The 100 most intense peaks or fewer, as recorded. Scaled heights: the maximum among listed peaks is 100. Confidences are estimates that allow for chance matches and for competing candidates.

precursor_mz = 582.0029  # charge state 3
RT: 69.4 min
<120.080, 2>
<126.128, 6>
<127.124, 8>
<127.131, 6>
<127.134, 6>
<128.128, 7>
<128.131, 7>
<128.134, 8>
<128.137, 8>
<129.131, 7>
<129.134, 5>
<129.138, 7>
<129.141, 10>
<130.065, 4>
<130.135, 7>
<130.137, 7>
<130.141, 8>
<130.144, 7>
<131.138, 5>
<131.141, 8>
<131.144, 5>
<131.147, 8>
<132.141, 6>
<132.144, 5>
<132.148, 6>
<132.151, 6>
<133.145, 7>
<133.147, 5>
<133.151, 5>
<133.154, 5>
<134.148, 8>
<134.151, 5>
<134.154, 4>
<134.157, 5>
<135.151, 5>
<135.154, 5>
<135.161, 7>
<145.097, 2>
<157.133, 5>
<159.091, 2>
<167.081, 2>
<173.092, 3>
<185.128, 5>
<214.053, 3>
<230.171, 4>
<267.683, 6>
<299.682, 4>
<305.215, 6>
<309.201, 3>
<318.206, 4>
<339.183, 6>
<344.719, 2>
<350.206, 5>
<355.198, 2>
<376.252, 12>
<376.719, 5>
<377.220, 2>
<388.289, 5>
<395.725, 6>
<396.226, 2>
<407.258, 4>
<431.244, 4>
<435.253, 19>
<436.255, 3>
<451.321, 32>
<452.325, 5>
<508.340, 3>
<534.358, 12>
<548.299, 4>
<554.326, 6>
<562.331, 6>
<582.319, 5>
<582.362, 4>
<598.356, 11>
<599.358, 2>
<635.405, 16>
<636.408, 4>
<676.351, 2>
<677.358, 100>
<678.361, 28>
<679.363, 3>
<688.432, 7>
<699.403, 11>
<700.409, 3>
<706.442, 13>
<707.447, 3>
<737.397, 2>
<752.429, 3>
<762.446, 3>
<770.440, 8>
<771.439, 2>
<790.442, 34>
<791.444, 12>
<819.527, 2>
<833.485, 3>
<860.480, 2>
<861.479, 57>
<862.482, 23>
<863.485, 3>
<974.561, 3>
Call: (tmtpro)-AWDIAIATM(ox)K(tmtpro) (prob. 0.99)
Formula: C67[13C]14H132N14[15N]4O21S; Theoretical neutral mass: 1742.9886 Da; Intensity explained: 87%; Protein: Peptidyl-prolyl cis-trans isomerase FKBP4 (FKBP4, Q02790); Position in protein: 89-98; Order taken from the database: none
Assigned peaks:
126.128: reporter ion
127.124: reporter ion
127.131: reporter ion
127.134: reporter ion
128.128: reporter ion
128.131: reporter ion
128.134: reporter ion
128.137: reporter ion
129.131: reporter ion
129.134: reporter ion
129.138: reporter ion
129.141: reporter ion
130.135: reporter ion
130.137: reporter ion
130.141: reporter ion
130.144: reporter ion
131.138: reporter ion
131.141: reporter ion
131.144: reporter ion
131.147: reporter ion
132.141: reporter ion
132.144: reporter ion
132.148: reporter ion
132.151: reporter ion
133.145: reporter ion
133.147: reporter ion
133.151: reporter ion
133.154: reporter ion
134.148: reporter ion
134.151: reporter ion
134.154: reporter ion
134.157: reporter ion
135.151: reporter ion
135.154: reporter ion
135.161: reporter ion
145.097: internal AT-CO
157.133: internal IA-CO
159.091: imm W
173.092: internal AT
185.128: internal IA
267.683: y2-CH4SO++
299.682: y2++
305.215: tag ion
318.206: y3-CH4SO++
350.206: y3++
376.252: b1
376.719: y4-H2O++
377.220: y4-H2O++ M+1
451.321: y1
452.325: y1 M+1
534.358: y2-CH4SO
562.331: b2
598.356: y2
599.358: y2 M+1
635.405: y3-CH4SO
636.408: y3-CH4SO M+1
677.358: b3
678.361: b3 M+1
679.363: b3 M+2
699.403: y3
700.409: y3 M+1
706.442: y4-CH4SO
707.447: y4-CH4SO M+1
752.429: y4-H2O
762.446: a4
770.440: y4
771.439: y4 M+1
790.442: b4
791.444: b4 M+1
819.527: y5-CH4SO
833.485: a5
861.479: b5
862.482: b5 M+1
863.485: b5 M+2
974.561: b6

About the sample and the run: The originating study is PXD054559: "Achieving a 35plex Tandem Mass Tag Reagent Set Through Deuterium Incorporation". Material from Homo sapiens was analysed. Protease for the digest: trypsin. Dissociation method: HCD.